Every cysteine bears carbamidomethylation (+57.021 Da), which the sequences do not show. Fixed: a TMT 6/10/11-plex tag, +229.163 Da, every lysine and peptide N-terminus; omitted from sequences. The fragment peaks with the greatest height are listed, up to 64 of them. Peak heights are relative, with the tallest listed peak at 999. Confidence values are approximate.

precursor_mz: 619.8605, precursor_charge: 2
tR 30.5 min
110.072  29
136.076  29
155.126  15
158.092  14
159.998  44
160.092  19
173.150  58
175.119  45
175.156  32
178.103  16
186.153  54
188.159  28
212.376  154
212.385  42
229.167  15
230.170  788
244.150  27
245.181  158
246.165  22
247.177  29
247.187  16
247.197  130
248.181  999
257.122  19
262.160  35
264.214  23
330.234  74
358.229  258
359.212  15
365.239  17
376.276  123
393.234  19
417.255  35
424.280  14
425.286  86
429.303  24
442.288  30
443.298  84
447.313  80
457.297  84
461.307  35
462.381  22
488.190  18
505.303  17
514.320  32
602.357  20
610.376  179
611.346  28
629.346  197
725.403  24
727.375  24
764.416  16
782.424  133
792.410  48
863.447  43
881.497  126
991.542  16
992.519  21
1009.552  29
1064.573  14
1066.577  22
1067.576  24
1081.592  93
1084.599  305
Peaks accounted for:
376.28 → y1 +K
447.31 → y2 +A
610.38 → y3 +Y
725.40 → y4 +D
782.42 → y5 +G
881.50 → y6 +V
358.23 → b1 +Q
457.30 → b2 +V
514.32 → b3 +G
629.35 → b4 +D
792.41 → b5 +Y
863.45 → b6 +A
764.42 → y5-H2O
330.23 → a1
429.30 → a2
611.35 → precursor-NH3++
136.08 → immonium Y
230.17 → intact tag
Assignment: QVGDYAK (0.99)
Formula: C50[13C]8H93N11[15N]2O16 | Calculated monoisotopic mass: 1237.7072 Da | Precursor mass error: -0.6 ppm | Intensity explained: 43% | Cleavages seen: 6 of 6 | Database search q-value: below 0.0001 | Organism: Synechococcus elongatus | Precursor neutral mass: 1237.706 Da

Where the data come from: organism=Synechococcus elongatus PCC 7942 = FACHB-805. Proteins were cut into peptides with trypsin.